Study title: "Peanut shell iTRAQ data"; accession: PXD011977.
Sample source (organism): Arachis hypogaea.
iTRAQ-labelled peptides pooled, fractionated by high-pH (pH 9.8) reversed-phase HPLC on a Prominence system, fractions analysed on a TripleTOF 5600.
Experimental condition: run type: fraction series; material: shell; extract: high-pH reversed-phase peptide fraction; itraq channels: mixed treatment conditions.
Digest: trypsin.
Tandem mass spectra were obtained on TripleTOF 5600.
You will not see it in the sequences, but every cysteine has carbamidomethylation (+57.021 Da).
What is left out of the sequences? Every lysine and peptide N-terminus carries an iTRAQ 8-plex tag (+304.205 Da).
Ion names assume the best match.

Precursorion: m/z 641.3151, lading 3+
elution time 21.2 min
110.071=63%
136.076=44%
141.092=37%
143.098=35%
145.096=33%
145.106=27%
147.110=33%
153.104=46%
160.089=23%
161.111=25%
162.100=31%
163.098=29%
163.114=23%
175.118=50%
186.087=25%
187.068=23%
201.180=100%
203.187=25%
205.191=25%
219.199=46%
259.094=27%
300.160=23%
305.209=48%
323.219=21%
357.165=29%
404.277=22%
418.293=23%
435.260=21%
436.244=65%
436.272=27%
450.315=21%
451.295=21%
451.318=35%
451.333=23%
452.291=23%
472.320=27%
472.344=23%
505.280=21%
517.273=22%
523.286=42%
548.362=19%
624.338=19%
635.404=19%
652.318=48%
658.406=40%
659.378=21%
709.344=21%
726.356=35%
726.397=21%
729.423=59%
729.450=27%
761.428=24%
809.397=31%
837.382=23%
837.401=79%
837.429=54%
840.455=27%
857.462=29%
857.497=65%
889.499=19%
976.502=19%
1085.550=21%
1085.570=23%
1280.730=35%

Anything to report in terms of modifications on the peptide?
Negative.

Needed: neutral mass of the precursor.
The value is 1920.923 Da, the product of (m/z − 1.00728) and 3.

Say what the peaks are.
y1 (175.118), intact tag (305.209), b1 (436.244), y4 (472.320), b2-H2O (505.280), b2 (523.286), a3 (624.338), b3 (652.318), b4 (709.344), y7 (729.423), a5 (809.397), b5 (837.401), y8-NH3 (840.455), y8 (857.497), y10 (1085.570)

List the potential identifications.
MSEGQPMQAGELIAR
Conf.: very high
Other contenders: none in contention

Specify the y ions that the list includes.
y1, y4, y7, y8 and y10.

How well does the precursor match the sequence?
A theoretical m/z of 641.3308 puts the error at -24.4 ppm.

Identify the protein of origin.
Uncharacterized protein (Ahy_A07g033568, A0A445C9V3), residues 733 to 747; number of other genes with the same peptide: 6.